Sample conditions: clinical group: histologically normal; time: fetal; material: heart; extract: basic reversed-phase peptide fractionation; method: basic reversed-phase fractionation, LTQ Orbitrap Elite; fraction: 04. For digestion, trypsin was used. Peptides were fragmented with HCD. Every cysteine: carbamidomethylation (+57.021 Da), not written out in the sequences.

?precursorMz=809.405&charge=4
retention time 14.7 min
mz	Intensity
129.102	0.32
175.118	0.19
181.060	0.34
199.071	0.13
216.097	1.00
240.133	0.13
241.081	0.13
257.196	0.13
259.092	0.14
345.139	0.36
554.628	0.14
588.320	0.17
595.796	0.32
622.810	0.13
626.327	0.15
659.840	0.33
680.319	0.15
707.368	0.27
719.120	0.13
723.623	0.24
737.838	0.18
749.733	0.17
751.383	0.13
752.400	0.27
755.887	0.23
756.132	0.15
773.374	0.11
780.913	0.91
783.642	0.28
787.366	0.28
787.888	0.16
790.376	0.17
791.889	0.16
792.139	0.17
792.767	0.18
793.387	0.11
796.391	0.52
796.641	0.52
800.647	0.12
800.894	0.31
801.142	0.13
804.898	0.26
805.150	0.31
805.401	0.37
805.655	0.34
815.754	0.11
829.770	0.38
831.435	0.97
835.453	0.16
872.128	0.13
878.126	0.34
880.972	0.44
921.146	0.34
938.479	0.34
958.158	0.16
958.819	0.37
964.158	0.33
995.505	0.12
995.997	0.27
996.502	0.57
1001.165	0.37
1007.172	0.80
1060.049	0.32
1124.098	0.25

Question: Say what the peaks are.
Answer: 175.118 y1+; 790.376 y8+; 595.796 y11++; 659.840 y12++; 752.400 y14++; 780.913 y15++; 831.435 y16++; 554.628 y16+++; 880.972 y17++; 938.479 y18++; 995.997 y19++; 1060.049 y20++; 1124.098 y21++; 749.733 y21+++; 878.126 y24+++; 921.146 y25+++; 964.158 y26+++; 1007.172 y27+++; 216.097 b2+; 345.139 b3+; 622.810 b10++; 680.319 b11++; 737.838 b12++; 787.366 b13++; 815.754 b21+++; 199.071 b2-NH3+; 804.898 precursor-H2O++++; 805.150 precursor-NH3++++; 241.081 internal EE-H2O; 257.196 internal KK; 259.092 internal EE; 805.401 precursor-NH3++++ isotope; 805.655 precursor-NH3++++ 2nd isotope; 996.502 y19++ isotope

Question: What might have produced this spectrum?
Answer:
- SQEEEEQKKKDDVTGGKKPFRPEASGSSR (confidence 0.99)

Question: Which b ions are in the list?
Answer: b2, b3, b10, b11, b12, b13 and b21.

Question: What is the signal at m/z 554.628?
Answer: The ion observed at m/z 554.628 is y16+++. It represents the last 16 residues (TGGKKPFRPEASGSSR), charge 3+.

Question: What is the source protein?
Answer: Chromodomain-helicase-DNA-binding protein 2 (CHD2, O14647), residues 1560 to 1588.